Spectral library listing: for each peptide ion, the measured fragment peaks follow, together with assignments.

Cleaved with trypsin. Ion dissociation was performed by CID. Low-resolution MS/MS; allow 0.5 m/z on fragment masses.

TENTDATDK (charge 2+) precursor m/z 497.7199
168.12; 3
203.18; 12 a2
204.11; 4
231.05; 23 b2
232.14; 3
262.12; 5 y2
290.24; 3
295.23; 3
345.31; 3
351.11; 3
363.22; 3 y3
369.26; 4
370.19; 12
372.49; 3
382.40; 4
383.31; 6
429.35; 3
433.33; 3
434.27; 7 y4
435.27; 3
436.63; 5
437.46; 3
438.41; 4
439.47; 3
445.41; 3
446.28; 5 b4
447.54; 3
451.33; 3
452.40; 4
453.27; 6
454.34; 7
455.35; 8
458.28; 5
462.29; 9
463.42; 11
466.62; 4
467.70; 4
469.42; 5
470.36; 5
471.51; 10
472.36; 9
473.92; 3
475.18; 9
476.21; 5
479.36; 47
480.44; 89
481.28; 17
482.89; 7
483.99; 6
485.13; 6
486.31; 11
488.06; 18
488.96; 94 prec-18^2
489.76; 8
491.00; 3
549.25; 8 y5
632.34; 3
650.28; 15 y6
746.48; 5
747.49; 5
762.53; 6
763.59; 5
764.45; 100 y7
765.44; 28 y7+i
Match probability: 0.99

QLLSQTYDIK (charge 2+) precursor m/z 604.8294
242.18; 1
260.16; 4 y2
338.19; 2 b3-17
355.23; 2
375.21; 2 y3
425.26; 2 b4-17
475.42; 1
484.34; 4 y8^2
535.27; 1
538.32; 4 y4
578.47; 1
586.63; 4
587.44; 18
588.40; 1
592.61; 1
595.16; 6
595.95; 100 prec-18^2
596.74; 2
639.34; 8 y5
640.47; 1 y5+i
654.35; 3 b6-17
723.65; 2
729.39; 3
730.26; 1
750.53; 1
767.36; 7 y6
768.44; 1 y6+i
798.73; 1
799.53; 4
800.53; 1
837.48; 1
854.44; 12 y7
855.46; 3 y7+i
914.46; 1
931.45; 6 b8-18
932.49; 3
949.55; 2
967.56; 8 y8
968.54; 2 y8+i
1045.55; 2 b9-17
1062.64; 1
Match probability: 0.99

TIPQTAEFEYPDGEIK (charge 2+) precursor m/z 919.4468
658.45; 4 y6
678.52; 1
679.47; 2
680.46; 2
681.56; 1
699.49; 7
700.49; 4
749.52; 1
750.57; 3
751.50; 2
803.62; 7
804.49; 1
805.96; 1
812.66; 100 y14^2
813.47; 13
821.46; 3 y7
822.47; 1 y7+i
854.70; 1
893.12; 1
897.57; 1
898.37; 1
901.58; 4
902.57; 2
910.16; 3
950.49; 1
999.58; 1
1017.65; 1
1097.57; 2 y9
1121.54; 1
1138.57; 2
1139.58; 2
1140.54; 2
1159.69; 1
1180.69; 3 b10
1226.66; 2 y10
1227.60; 1 y10+i
1297.72; 1
1398.78; 1
Match probability: 0.99

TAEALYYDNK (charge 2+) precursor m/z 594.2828
173.12; 7 b2
201.11; 3
261.17; 17 y2
302.01; 9 b3
355.14; 9 b4-18
356.20; 4
359.26; 5
373.23; 13 b4
376.26; 21 y3
458.23; 7 a5
459.16; 5
460.05; 4
466.33; 43
468.19; 27 b5-18
486.22; 57 b5
487.31; 10 b5+i
495.28; 4
499.16; 4
500.80; 12
504.21; 8
508.40; 17 y8^2
509.80; 47
519.30; 5
521.28; 6 y4-18
522.34; 16
523.32; 3
530.10; 4
539.26; 51 y4
540.32; 9 y4+i
551.19; 3
561.63; 3
572.16; 5
575.75; 9
576.49; 13
577.40; 11
582.94; 3
584.26; 6
585.15; 56 prec-18^2
585.85; 57
631.32; 15 b6-18
632.39; 3 b6-18+i
649.20; 59 b6
650.32; 9 b6+i
667.33; 3
685.37; 11
702.25; 100 y5
703.34; 17 y5+i
735.76; 4
794.39; 6 b7-18
812.23; 22 b7
813.27; 7 b7+i
815.33; 34 y6
816.41; 8 y6+i
837.55; 4
886.38; 33 y7
887.32; 9 y7+i
927.30; 17 b8
928.35; 9 b8+i
931.49; 19
1015.39; 43 y8
1016.46; 18 y8+i
1040.45; 4
1041.36; 5 b9
1042.27; 7
Match probability: 0.99

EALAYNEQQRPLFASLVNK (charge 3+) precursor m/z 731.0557
261.25; 3 y2
296.16; 5 b3-18
367.18; 17 b4-18
368.19; 2 b4-18+i
494.90; 5 y9^2
502.25; 3
530.10; 14
560.27; 4 y5
572.85; 17 y10^2
573.48; 8
593.27; 16 b10-18^2
594.08; 5
602.41; 9 b10^2
603.34; 3
626.78; 15 y16^3
631.48; 6 y6
637.14; 12 y11^2
644.16; 3
656.37; 3
664.57; 20 y17^3
669.96; 6
698.54; 7
701.14; 14 y12^2
707.44; 4 b12^2
713.47; 8
714.31; 3
716.02; 2
719.46; 34
722.14; 11
722.96; 4
724.80; 13
725.62; 3
765.64; 15 y13^2
771.68; 4
772.50; 3
773.46; 5
778.52; 6 y7
780.97; 6 b13^2
807.21; 6
813.82; 4
814.61; 4
816.36; 3
822.65; 85 y14^2
823.73; 4
833.06; 9
850.89; 3
894.11; 3
895.45; 7
896.21; 4
898.67; 5
904.12; 100 y15^2
905.01; 8
939.73; 38 y16^2
951.72; 3
956.96; 5
988.43; 16 y9
989.44; 9 y9+i
995.91; 10 y17^2
996.62; 7
1003.65; 6
1014.02; 4
1029.31; 6
1030.36; 3
1185.40; 4
Match probability: 0.99